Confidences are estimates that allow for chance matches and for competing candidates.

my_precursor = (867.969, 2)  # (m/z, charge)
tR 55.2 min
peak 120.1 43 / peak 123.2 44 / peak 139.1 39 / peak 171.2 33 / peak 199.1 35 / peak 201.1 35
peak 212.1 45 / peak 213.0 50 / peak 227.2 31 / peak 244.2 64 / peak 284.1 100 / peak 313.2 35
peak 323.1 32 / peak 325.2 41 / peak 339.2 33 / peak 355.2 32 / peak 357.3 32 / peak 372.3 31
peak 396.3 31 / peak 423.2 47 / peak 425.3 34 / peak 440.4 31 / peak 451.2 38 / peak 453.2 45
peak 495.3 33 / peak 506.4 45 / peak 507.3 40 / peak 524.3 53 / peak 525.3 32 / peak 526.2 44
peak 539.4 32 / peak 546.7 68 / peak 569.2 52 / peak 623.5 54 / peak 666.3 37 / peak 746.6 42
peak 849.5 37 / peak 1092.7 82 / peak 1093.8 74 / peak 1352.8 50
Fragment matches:
423.2	y3
746.6	y6
1352.8	y11
213.0	b2
284.1	b3
Sequences that fit:
  DPAVNDYLTPLLYLK | very likely
Modified residues: none
Chemical formula: C82H127N17O24
Calculated monoisotopic mass: 1733.9240 Da
Share of listed intensity explained: 16%
Cleavages seen: 5 of 14
From protein: Serine acetyltransferase (cysE, P57162)
Position in protein: 92-106
Neutral mass: 1733.923 Da

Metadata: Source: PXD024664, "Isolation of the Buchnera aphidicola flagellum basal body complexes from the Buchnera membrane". Sample: Buchnera aphidicola str. APS (Acyrthosiphon pisum). Sample conditions: strain: APS (symbiont of Acyrthosiphon pisum); material: Buchnera cells isolated from pea aphids; host: Acyrthosiphon pisum line LSR1, 4th instar. The enzyme used for digestion was trypsin. Measurements were performed with Orbitrap Fusion as the instrument. MS2 resolution: low (0.5 m/z tolerance).